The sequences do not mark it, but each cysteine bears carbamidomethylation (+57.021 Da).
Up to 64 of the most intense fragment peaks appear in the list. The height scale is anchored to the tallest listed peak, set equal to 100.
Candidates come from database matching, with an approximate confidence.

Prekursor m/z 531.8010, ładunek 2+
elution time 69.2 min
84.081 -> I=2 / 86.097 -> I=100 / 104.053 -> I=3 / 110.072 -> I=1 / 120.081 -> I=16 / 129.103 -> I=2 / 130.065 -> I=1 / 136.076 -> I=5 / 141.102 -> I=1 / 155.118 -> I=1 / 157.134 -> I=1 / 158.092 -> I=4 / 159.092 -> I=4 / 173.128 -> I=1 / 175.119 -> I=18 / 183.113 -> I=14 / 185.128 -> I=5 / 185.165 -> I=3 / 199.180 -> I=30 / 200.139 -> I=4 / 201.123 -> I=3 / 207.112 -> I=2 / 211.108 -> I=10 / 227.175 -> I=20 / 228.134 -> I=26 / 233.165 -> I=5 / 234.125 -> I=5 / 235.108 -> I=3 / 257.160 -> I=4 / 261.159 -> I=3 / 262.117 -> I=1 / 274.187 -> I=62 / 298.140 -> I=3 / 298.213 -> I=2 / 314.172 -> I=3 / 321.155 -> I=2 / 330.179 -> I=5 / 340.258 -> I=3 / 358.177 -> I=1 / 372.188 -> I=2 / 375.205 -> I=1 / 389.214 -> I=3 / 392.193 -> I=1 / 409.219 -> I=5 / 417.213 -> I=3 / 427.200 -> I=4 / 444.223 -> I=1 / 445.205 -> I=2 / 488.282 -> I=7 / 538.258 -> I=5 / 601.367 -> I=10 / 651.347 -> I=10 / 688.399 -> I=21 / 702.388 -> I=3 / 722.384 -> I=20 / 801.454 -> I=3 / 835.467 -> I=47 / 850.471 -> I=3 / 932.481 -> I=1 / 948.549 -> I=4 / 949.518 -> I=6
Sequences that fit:
1. LNFSIVDVR | near certain
PTMs: none; Monoisotopic mass: 1061.5869 Da
Assignments: 175.119: y(1) +R; 274.187: y(2) +V; 389.214: y(3) +D; 488.282: y(4) +V; 601.367: y(5) +I; 688.399: y(6) +S; 835.467: y(7) +F; 949.518: y(8) +N; 228.134: b(2) +LN; 375.205: b(3) +F; 158.092: y(1)-17; 257.160: y(2)-17; 372.188: y(3)-17; 932.481: y(8)-17; 211.108: b(2)-17; 358.177: b(3)-17; 444.223: b(4)-18; 445.205: b(4)-17; 200.139: a(2); 173.128: int. SI-28; 183.113: int. SI-18; 201.123: int. SI; 207.112: int. FS-28; 234.125: int. NF-28; 235.108: int. FS; 262.117: int. NF; 314.172: int. VDV; 86.097: imm(L/I); 120.081: imm(F)

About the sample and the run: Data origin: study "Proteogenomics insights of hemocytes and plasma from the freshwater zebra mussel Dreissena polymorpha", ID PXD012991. Organism(s): Dreissena polymorpha. Proteolysis was carried out with trypsin. The measurements were made on Q Exactive.